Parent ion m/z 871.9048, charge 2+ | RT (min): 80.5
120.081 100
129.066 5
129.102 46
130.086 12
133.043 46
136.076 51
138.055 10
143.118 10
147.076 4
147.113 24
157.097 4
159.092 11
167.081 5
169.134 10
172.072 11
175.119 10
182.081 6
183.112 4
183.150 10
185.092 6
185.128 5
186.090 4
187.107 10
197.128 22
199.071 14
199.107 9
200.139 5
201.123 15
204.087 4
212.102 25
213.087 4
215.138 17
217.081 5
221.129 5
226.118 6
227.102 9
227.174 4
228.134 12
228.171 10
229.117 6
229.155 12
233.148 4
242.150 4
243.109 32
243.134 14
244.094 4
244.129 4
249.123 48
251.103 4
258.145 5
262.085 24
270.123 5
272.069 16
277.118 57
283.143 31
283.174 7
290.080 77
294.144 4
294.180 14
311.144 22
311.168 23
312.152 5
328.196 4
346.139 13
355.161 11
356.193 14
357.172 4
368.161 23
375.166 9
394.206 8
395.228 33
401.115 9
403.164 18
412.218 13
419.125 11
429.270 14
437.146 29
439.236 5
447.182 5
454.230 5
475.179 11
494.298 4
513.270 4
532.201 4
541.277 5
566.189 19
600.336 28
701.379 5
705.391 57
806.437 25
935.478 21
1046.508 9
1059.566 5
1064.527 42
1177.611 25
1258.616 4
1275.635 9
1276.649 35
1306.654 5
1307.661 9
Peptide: FEC(+57.02)EIEETPNVTFK
Confidence in the match: confident, 99%
Calculated mass: 1741.7869 Da
Share of listed intensity explained: 43%
Bond coverage: 11 of 13
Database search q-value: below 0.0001
Protein match: Titin isoform X1 (ttn.1, A0AC58GHJ4)
Location: 3218-3231
Measured neutral mass: 1741.795 Da
Ion assignments:
| m/z | ion |
|---|---|
| 120.081 | immonium F |
| 129.102 | y1-H2O |
| 130.086 | y1-NH3 |
| 133.043 | immonium C(cam) |
| 147.113 | y1 |
| 249.123 | a2 |
| 277.118 | b2 |
| 294.180 | y2 |
| 395.228 | y3 |
| 401.115 | int(EC(+57.02)E-H2O) |
| 403.164 | int(C(+57.02)EI) |
| 412.218 | int(TPNV) |
| 419.125 | int(EC(+57.02)E) |
| 437.146 | b3 |
| 494.298 | y4 |
| 566.189 | b4 |
| 705.391 | y6 |
| 806.437 | y7 |
| 935.478 | y8 |
| 1046.508 | y9-H2O |
| 1064.527 | y9 |
| 1177.611 | y10 |
| 1306.654 | y11 |

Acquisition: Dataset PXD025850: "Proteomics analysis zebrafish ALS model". Sample origin: Danio rerio. Proteomics of 6 day old zebrafish larvae comparing a stable C9orf72 knockdown line (C9-miR, synthetic miRNA) with wild-type siblings. The study asks how reduced C9orf72 function alters the larval proteome in an ALS/FTD model. Conditions of this sample: material: whole larvae; time: 6 days post fertilization. Cleavage enzyme: trypsin. Acquisition instrument: Q Exactive.